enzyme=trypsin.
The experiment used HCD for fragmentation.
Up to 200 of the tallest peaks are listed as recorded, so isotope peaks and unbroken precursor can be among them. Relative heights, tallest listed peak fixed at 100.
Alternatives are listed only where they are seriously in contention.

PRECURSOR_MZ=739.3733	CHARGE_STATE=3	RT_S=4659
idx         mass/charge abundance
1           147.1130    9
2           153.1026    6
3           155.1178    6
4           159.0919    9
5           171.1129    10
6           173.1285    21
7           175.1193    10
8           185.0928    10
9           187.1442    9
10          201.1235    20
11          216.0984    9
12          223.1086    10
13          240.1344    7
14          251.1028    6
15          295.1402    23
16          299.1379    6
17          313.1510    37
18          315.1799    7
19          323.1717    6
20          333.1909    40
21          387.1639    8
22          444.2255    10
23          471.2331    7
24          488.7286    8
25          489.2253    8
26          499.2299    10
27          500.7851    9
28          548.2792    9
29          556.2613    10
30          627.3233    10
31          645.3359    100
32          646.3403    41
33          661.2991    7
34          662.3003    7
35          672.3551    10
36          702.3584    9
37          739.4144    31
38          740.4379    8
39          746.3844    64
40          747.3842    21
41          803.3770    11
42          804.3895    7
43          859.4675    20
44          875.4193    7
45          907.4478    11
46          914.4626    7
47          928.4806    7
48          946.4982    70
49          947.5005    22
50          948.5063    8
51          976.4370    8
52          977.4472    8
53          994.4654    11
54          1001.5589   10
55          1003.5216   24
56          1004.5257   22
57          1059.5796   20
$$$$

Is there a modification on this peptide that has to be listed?
Negative.

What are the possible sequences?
{"QSNGKYAASSYLSLTPSQWK": 0.99}

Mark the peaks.
y1+ +K = 147.1130, y2+ +W = 333.1909, y4+ +SQ = 548.2792, y5+ +P = 645.3359, y5++ = 323.1717, y6+ +T = 746.3844, y7+ +L = 859.4675, y8+ +S = 946.4982, y9+ +L = 1059.5796, b2+ +QS = 216.0984, b4+ +NG = 387.1639, b10+ = 994.4654, y2-H2O+ = 315.1799, y3-NH3+ = 444.2255, y5-H2O+ = 627.3233, y8-H2O+ = 928.4806, b6-NH3+ = 661.2991, b8-NH3+ = 803.3770, b10-H2O++ = 488.7286, LS-CO internal = 173.1285, PS internal = 185.0928, LS internal = 201.1235, SY-CO internal = 223.1086, SY internal = 251.1028, PSQ-H2O internal = 295.1402, PSQ internal = 313.1510, PSQW internal = 499.2299, imm. W = 159.0919, b10-H2O++ M+1 = 489.2253, y5+ M+1 = 646.3403, y6+ M+1 = 747.3842, y8+ M+1 = 947.5005, y8+ M+2 = 948.5063

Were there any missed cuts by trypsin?
It contains 1, located after K5.

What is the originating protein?
Immmunoglobulin lambda light chain variable region (IGL, A0A0A1E6M0), residues 192 to 211.

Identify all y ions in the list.
y1, y2, y4, y5, y6, y7, y8 and y9.